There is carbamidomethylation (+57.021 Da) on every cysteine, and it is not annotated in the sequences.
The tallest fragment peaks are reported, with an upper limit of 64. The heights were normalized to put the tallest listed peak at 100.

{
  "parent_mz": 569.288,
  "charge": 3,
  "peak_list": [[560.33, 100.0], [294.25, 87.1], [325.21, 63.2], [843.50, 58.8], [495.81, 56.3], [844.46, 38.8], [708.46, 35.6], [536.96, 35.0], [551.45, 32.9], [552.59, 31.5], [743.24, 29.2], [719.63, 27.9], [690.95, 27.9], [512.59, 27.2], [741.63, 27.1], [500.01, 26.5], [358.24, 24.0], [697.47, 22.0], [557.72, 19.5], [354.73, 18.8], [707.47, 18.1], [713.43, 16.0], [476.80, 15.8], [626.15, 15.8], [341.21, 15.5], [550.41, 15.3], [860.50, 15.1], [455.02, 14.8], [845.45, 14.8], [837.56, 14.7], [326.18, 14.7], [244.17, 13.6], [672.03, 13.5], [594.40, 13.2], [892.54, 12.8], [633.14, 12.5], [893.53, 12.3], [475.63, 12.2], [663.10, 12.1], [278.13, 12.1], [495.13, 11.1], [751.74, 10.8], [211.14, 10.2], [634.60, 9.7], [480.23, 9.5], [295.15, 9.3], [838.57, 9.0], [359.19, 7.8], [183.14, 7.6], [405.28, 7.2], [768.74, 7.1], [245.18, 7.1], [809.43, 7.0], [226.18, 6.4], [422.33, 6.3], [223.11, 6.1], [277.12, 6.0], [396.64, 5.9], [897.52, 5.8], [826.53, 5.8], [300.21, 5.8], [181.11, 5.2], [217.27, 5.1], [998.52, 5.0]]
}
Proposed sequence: SYIEYQLTPTNTNR[Label:13C(6)]
P(correct): 0.70
Next best: something else [0.30]
Measured neutral mass: 1704.842 Da
Marked peaks: 181.11 (y1); 223.11 (a2); 277.12 (y2-H2O); 278.13 (y2-NH3); 354.73 (y6++); 405.28 (y7++); 500.01 (b8++); 672.03 (y11++); 697.47 (b12-H2O++); 708.46 (y6); 809.43 (y7); 897.52 (b7); 998.52 (b8)

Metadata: Sample source (organism): Homo sapiens. SILAC (light/medium/heavy) GFP-Trap IP, SDS-PAGE, ten gel slices, in-gel trypsin digestion, nanoLC on LTQ Orbitrap Elite, CID in ion trap. Experimental condition: strain: Flp-In T-REx 293; material: cells; time: 3 h induction. The digesting enzyme was trypsin. The data come from LTQ Orbitrap Elite. Fragments were measured at unit resolution, so match them within 0.5 m/z.